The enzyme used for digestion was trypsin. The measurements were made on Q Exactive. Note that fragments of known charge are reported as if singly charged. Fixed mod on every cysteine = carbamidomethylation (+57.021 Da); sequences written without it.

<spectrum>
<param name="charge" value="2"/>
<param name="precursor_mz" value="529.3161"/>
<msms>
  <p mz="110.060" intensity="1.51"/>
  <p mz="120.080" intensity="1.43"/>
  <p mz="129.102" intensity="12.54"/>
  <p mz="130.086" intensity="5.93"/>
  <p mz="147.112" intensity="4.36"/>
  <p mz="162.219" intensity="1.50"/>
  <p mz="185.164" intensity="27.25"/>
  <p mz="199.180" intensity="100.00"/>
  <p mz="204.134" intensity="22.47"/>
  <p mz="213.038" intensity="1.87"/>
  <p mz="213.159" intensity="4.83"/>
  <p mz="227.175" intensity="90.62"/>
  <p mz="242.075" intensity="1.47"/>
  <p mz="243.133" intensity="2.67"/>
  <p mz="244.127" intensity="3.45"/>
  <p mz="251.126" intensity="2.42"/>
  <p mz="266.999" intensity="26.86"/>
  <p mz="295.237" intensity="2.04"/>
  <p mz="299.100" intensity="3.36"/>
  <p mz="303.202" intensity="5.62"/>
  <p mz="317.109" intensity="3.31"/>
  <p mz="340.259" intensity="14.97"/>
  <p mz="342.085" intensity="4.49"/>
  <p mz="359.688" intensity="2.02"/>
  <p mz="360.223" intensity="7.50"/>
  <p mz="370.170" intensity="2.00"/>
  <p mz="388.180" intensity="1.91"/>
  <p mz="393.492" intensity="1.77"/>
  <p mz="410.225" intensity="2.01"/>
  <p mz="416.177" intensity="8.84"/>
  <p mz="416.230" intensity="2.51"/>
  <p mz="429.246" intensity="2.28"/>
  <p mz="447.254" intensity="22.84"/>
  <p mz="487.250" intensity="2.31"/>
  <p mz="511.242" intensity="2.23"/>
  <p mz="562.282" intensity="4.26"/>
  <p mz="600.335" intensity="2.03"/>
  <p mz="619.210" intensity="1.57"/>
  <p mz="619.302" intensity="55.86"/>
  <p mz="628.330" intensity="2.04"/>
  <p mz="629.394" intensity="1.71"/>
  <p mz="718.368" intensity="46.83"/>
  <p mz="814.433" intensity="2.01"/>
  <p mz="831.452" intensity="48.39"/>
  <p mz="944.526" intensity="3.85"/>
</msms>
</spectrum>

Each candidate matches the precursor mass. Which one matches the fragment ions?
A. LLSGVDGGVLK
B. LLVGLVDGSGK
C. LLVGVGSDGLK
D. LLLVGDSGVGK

The answer is D. b and y ions with a match: 5 for A, 7 for B, 5 for C and 13 for D.

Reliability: 99%
Peaks accounted for: 129.102 y(1)-18, 130.086 y(1)-17, 147.112 y(1), 185.164 internal LV-28, 199.180 a(2), 204.134 y(2), 213.159 internal LV, 227.175 b(2), 244.127 internal SGV, 303.202 y(3), 317.109 internal GDSG, 340.259 b(3), 359.688 y(8)(2+), 360.223 y(4), 416.230 y(9)(2+), 429.246 y(5)-18, 447.254 y(5), 562.282 y(6), 619.302 y(7), 718.368 y(8), 814.433 y(9)-17, 831.452 y(9)